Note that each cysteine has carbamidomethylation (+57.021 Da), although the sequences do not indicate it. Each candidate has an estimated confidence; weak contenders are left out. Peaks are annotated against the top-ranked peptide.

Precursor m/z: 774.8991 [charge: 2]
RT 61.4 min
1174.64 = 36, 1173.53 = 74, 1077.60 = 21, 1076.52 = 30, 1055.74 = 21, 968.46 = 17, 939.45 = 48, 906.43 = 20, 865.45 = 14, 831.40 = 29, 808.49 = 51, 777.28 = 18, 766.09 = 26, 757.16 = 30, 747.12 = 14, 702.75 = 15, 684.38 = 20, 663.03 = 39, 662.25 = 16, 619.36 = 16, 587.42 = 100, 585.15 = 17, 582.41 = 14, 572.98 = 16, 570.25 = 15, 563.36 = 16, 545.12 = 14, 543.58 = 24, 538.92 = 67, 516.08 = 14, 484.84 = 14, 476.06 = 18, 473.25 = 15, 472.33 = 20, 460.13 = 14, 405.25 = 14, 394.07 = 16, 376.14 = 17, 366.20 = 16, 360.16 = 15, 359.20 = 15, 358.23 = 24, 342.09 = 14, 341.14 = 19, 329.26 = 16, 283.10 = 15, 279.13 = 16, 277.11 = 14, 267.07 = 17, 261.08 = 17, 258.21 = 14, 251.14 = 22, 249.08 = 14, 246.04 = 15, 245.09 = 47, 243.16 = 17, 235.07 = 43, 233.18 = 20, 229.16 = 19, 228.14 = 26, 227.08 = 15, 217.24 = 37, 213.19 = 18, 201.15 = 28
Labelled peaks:
808.49 y6+
939.45 y7+
1076.52 y8+
538.92 y8++
1173.53 y9+
587.42 y9++
245.09 b2+
376.14 b3+
227.08 b2-H2O+
217.24 a2+
766.09 precursor-H2O++
1077.60 y8+ isotope
1174.64 y9+ isotope
Potential peptides: {"FPMPHMLMYLLR": "probable, 90%"}
Modified residues: none
Precursor error: +1.4 ppm
Explained intensity: 38%
Bonds covered: 5 of 11
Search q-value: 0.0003
Protein: Uncharacterized protein YyaL (yyaL, P37512)
Measured neutral mass: 1547.784 Da

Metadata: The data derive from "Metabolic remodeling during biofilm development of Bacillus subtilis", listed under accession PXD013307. Sample origin: Bacillus subtilis subsp. subtilis NCIB 3610 = ATCC 6051 = DSM 10. The sample: strain: NCIB 3610; material: pellicle biofilm cells; time: 28 h. Proteins were digested with trypsin. Fragmentation: HCD. Fragment m/z values are accurate only to about 0.5.